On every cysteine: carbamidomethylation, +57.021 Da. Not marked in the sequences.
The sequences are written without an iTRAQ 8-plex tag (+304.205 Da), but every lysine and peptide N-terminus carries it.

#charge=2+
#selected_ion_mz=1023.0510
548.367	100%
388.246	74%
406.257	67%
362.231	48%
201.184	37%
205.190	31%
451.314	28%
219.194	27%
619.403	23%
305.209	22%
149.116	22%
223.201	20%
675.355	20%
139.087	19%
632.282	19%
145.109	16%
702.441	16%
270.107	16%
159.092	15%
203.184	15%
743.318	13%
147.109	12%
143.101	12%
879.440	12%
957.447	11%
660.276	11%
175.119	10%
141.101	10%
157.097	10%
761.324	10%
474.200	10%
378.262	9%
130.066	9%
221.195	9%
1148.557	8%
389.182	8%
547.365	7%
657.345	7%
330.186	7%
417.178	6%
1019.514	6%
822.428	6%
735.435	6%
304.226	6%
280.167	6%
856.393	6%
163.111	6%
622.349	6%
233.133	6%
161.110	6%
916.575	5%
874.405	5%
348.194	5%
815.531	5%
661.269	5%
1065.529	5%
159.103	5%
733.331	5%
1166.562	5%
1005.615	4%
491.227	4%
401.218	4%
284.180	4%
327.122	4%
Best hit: TPGDFGWTLM(+15.99)APK (almost certain)
Error: -1.9 ppm; Matched intensity: 40%; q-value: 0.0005; Protein: Protein fucoxanthin chlorophyll a/c protein (Lhcr14, B7G503); Position in protein: 146-158; Species: Phaeodactylum tricornutum; Measured neutral mass: 2044.087 Da; Residues whose order the peaks leave open: P2-D4, L9-M10
Peak labels: 548.367: y2 | 406.257: b1 | 451.314: y1 | 619.403: y3 | 305.209: tag ion | 675.355: b4 | 702.441: y4-CH4SO | 270.107: internal-PGD | 159.092: immonium W | 879.440: b6 | 660.276: internal-PGDFGW | 378.262: a1 | 1148.557: b8-H2O | 657.345: b4-H2O | 822.428: b5 | 916.575: y6-CH4SO | 1065.529: b7 | 1166.562: b8 | 401.218: internal-WTL

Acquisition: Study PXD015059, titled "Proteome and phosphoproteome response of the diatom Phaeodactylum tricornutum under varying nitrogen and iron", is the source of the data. Derived from Phaeodactylum tricornutum. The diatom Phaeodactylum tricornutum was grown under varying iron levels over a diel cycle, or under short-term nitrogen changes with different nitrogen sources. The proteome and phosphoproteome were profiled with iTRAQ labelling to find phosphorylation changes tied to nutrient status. Trypsin digestion, iTRAQ 8-plex labelling, fractionation, IMAC phosphopeptide enrichment for phospho runs, LC-MS/MS on LTQ Orbitrap Velos or Velos Pro. Proteins were subjected to digestion with trypsin. Measured on LTQ Orbitrap Velos.